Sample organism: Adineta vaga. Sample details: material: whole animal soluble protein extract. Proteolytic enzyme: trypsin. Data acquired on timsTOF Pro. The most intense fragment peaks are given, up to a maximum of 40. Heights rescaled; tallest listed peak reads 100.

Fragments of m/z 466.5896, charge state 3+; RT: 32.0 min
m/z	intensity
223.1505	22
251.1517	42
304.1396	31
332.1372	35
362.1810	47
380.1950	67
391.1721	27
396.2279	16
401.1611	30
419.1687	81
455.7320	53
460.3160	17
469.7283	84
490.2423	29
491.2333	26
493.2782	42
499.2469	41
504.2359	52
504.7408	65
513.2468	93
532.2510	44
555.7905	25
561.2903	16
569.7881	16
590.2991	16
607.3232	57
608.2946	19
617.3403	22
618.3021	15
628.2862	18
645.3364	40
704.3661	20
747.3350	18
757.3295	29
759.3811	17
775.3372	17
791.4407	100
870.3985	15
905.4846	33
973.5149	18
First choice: HLEINPD[Dehydrated]HSIIK
Confidence in the match: fairly confident, 85%
Modifications: dehydration on D7
Calculated mass: 1396.7463 Da
Matched intensity: 65%
Bond coverage: 7 of 11
Observed mass: 1396.747 Da
Residues the ladder does not order: H1-L2, P6-H8, I11-K12
Assignments:
223.1505	22	?
251.1517	42	b2
304.1396	31	?
332.1372	35	int(PD[Dehydrated]H)
362.1810	47	b3-H2O
380.1950	67	b3
391.1721	27	?
396.2279	16	y7++
401.1611	30	?
419.1687	81	int(PD[Dehydrated]HS)
455.7320	53	?
460.3160	17	y4
469.7283	84	b8++
490.2423	29	?
491.2333	26	?
493.2782	42	b4
499.2469	41	?
504.2359	52	b9-H2O++
504.7408	65	b9-H2O++ isotope
513.2468	93	b9++
532.2510	44	int(PD[Dehydrated]HSI)
555.7905	25	?
561.2903	16	?
569.7881	16	b10++
590.2991	16	b5-NH3
607.3232	57	b5
608.2946	19	?
617.3403	22	?
618.3021	15	?
628.2862	18	?
645.3364	40	int(PD[Dehydrated]HSII)
704.3661	20	?
747.3350	18	?
757.3295	29	?
759.3811	17	?
775.3372	17	?
791.4407	100	y7
870.3985	15	?
905.4846	33	y8
973.5149	18	?